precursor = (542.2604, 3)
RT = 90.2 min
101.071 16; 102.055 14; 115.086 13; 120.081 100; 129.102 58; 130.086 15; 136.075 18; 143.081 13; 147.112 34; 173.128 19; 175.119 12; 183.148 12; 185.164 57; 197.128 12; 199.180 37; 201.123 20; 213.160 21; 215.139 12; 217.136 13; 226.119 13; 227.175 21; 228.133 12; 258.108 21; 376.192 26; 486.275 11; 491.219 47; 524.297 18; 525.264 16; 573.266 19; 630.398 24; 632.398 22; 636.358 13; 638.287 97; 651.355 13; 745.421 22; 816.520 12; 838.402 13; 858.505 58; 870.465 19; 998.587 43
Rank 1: MLQEAVDSLFDNSR
Estimated confidence: highly likely
Other possibilities: none
Mods: none
Chemical formula: C68H109N19O25S
Mass error: +1.9 ppm
Backbone bonds with an ion: 6 of 13
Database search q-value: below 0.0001
Precursor neutral mass: 1623.759 Da
Order taken from the database: M1-A5, V6-D7, S8-L9, N12-S13
Peak labels: 101.07 = immonium Q | 102.06 = immonium E | 120.08 = immonium F | 175.12 = y1 | 217.14 = a2 | 376.19 = y3 | 491.22 = y4 | 573.27 = b5 | 638.29 = y5 | 838.40 = y7

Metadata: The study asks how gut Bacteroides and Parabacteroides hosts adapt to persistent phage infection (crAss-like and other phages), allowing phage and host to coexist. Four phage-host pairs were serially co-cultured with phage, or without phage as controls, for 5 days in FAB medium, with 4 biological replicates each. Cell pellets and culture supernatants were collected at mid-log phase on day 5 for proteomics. Digestion of the proteins employed trypsin. Tandem mass spectra were obtained on Orbitrap Exploris 480 by means of HCD fragmentation.